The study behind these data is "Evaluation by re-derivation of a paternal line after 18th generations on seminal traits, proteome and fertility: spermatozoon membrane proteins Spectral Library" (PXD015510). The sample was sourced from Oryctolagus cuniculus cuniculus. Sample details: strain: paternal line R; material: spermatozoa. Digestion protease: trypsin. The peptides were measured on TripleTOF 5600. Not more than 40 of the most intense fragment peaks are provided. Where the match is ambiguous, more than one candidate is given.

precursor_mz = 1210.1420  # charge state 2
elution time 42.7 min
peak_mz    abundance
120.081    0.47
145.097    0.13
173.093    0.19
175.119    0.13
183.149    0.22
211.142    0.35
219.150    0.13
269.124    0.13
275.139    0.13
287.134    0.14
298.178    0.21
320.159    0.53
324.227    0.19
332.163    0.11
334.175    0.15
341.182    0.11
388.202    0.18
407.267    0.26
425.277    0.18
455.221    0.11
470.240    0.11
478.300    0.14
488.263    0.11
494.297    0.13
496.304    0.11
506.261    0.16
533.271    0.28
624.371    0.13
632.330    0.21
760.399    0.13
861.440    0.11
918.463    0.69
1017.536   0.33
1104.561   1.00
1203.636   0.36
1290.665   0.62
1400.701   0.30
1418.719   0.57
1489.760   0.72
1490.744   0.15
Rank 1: TAFVSPLLTAQSVSVGTQVGATER
Match confidence: very high
Modified residues: none
Formula: C105H175N29O36
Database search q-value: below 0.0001
Protein's organism: Oryctolagus cuniculus
Neutral mass: 2418.269 Da
Peaks accounted for:
120.08: F immonium
145.10: a2+
173.09: b2+
175.12: y1+
183.15: internal PL-CO
211.14: internal PL
287.13: y2-NH3+
298.18: internal SPL
320.16: b3+
324.23: internal PLL
334.18: internal FVS
425.28: internal PLLT
506.26: b5+
533.27: y5+
624.37: internal PLLTAQ
632.33: y6+
760.40: y7+
861.44: y8+
918.46: y9+
1017.54: y10+
1104.56: y11+
1203.64: y12+
1290.67: y13+
1400.70: y14-H2O+
1418.72: y14+
1489.76: y15+